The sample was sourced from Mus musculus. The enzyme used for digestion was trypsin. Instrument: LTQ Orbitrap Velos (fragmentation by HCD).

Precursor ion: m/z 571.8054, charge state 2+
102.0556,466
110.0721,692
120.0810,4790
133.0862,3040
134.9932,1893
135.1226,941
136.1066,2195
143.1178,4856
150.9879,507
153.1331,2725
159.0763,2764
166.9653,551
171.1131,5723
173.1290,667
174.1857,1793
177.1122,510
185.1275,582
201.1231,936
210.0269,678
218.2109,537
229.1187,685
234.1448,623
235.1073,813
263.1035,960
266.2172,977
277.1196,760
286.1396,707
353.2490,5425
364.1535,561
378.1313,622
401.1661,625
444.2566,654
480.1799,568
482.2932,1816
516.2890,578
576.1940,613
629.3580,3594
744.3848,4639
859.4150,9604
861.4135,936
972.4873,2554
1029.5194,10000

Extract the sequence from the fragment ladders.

Converting the precursor at m/z 571.8054 (2+) to neutral mass gives 1141.596 Da.

y ladder from the C-terminus, baseline water + proton = 19.018:
y1 153.1331: +134.1153 = K(+6.02)
y2 266.2172: +113.0841 = L/I
y3 353.2490: +87.0318 = S
y4 482.2932: +129.0442 = E
y5 629.3580: +147.0648 = F
y6 744.3848: +115.0268 = D
y7 859.4150: +115.0302 = D
y9 1029.5194: +170.1044 = possibly A + V, or G + L/I
From the final y ion to the whole peptide (MH+): 113.08 = L/I

Sequence with mass gaps: L[gap 170.1044]DDFESLK[Label:13C(6)]. L is written for L/I.

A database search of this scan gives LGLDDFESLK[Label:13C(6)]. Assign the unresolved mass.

170.1044 = GL (calculated 170.106)
Its calculated mass is 1141.596 Da, and the precursor gives 1141.596.

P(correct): 0.99
Matched peaks:
102.0556,imm(E)
120.0810,imm(F)
135.1226,y1-H2O
136.1066,y1-NH3
143.1178,a2
153.1331,y1
171.1131,b2
173.1290,SL-CO internal
201.1231,SL internal
229.1187,LD internal
235.1073,DF-CO internal
263.1035,DF internal
266.2172,y2
277.1196,FE internal
286.1396,GLD internal
353.2490,y3
364.1535,FES internal
378.1313,DDF internal
401.1661,GLDD internal
482.2932,y4
629.3580,y5
744.3848,y6
859.4150,y7
1029.5194,y9